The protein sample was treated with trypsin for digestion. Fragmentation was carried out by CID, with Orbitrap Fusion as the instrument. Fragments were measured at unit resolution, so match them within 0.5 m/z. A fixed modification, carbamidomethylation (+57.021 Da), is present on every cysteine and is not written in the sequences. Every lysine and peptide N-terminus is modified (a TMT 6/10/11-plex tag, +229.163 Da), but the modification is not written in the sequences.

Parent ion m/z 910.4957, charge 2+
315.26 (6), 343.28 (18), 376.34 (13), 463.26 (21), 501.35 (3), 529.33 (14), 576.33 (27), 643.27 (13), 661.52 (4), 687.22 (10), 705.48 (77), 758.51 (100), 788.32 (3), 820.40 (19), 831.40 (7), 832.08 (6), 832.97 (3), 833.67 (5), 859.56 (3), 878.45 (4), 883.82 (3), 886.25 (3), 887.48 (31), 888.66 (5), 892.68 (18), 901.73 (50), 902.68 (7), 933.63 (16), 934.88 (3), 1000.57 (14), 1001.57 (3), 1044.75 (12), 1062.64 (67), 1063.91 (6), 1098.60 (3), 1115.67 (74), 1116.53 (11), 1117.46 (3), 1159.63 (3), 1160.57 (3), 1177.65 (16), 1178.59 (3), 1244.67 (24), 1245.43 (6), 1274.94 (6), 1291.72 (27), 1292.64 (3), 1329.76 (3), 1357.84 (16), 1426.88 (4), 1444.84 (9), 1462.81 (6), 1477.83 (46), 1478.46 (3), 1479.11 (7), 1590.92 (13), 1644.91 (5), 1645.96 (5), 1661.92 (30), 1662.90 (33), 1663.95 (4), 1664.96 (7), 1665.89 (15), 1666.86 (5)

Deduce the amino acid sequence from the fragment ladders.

Precursor: m/z 910.4957; charge: 2+; neutral mass: 1818.977 Da.

y series | from C-terminus | start H2O + H+ (19.018):
y1 376.34: +357.32 = K(+229.16)
y2 463.26: +86.92 = S
y3 576.33: +113.07 = L/I
y4 705.48: +129.15 = E
y5 820.40: +114.92 = D
y6 933.63: +113.23 = L/I
y7 1062.64: +129.01 = E
y8 1177.65: +115.01 = D
y9 1291.72: +114.07 = N
y10 1477.83: +186.11 = W
From the last y ion up to MH+: 342.15 = L/I with the terminal +229.16

Series: b; read from: N-terminus; start: a proton (1.007):
b1 343.28: +342.27 = L/I with the terminal +229.16
b2 529.33: +186.05 = W
b3 643.27: +113.94 = N
b4 758.51: +115.24 = D
b5 887.48: +128.97 = E
b6 1000.57: +113.09 = L/I
b7 1115.67: +115.10 = D
b8 1244.67: +129.00 = E
b9 1357.84: +113.17 = L/I
b10 1444.84: +87.00 = S
MH+ minus water minus the last b ion: 357.13 = K(+229.16)

Matched peptide: LWNDELDELSK. Calculated mass: 1818.977 Da. Telling L from I takes more than these masses.

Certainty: very high
Interpreted peaks: 376.34 (y1 +K), 463.26 (y2 +S), 576.33 (y3 +L), 705.48 (y4 +E), 820.40 (y5 +D), 933.63 (y6 +L), 1062.64 (y7 +E), 1177.65 (y8 +D), 1291.72 (y9 +N), 1477.83 (y10 +W), 343.28 (b1 +L), 529.33 (b2 +W), 643.27 (b3 +N), 758.51 (b4 +D), 887.48 (b5 +E), 1000.57 (b6 +L), 1115.67 (b7 +D), 1244.67 (b8 +E), 1357.84 (b9 +L), 1444.84 (b10 +S), 1159.63 (y8-H2O), 1098.60 (b7-NH3), 1426.88 (b10-H2O), 315.26 (a1), 501.35 (a2), 859.56 (a5), 1329.76 (a9), 901.73 (precursor-H2O^2), 888.66 (b5 iso1), 1001.57 (b6 iso1), 1116.53 (b7 iso1), 1178.59 (y8 iso1), 1292.64 (y9 iso1)